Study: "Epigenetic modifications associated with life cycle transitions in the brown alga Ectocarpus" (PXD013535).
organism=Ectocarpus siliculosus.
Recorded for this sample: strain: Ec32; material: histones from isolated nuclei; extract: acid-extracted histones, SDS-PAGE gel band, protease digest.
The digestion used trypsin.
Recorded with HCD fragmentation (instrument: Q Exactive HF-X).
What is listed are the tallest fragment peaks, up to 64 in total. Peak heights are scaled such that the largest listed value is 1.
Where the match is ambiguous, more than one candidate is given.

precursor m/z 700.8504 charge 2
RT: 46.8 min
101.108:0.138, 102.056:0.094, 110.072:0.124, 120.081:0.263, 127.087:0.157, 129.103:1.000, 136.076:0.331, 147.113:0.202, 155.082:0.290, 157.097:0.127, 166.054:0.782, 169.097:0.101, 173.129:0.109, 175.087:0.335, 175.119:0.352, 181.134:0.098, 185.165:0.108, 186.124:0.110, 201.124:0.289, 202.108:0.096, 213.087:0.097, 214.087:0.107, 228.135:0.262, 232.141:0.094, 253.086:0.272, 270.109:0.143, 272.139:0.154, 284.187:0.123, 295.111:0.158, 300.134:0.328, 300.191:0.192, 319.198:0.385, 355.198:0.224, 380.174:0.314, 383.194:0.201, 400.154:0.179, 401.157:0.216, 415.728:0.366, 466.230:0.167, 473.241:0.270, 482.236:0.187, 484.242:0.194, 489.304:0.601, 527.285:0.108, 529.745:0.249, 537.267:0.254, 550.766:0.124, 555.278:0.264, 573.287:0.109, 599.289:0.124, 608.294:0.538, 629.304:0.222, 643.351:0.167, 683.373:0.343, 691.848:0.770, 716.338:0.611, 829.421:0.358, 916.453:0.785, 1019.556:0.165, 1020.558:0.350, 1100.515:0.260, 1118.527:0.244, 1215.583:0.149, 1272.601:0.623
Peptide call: KGPW(ox)SLSFSYGR
Estimated confidence: probable, 90%
Modified residues: oxidation on W4 | Elemental formula: C65H93N17O18 | Theoretical neutral mass: 1399.6884 Da | Error: -1.6 ppm | Intensity explained: 37% | Backbone bonds with an ion: 10 of 11 | Precursor neutral mass: 1399.686 Da | Stretches of unproven order: S9-Y10
Peak labels:
101.108 → a1
120.081 → imm(F)
136.076 → imm(Y)
169.097 → b2-17
175.119 → y1
186.124 → b2
232.141 → y2
482.236 → y4
550.766 → y9-18(2+)
599.289 → y10-18(2+)
608.294 → y10(2+)
629.304 → y5
691.848 → prec-18(2+)
716.338 → y6
829.421 → y7
916.453 → y8
1100.515 → y9-18
1118.527 → y9
1215.583 → y10
1272.601 → y11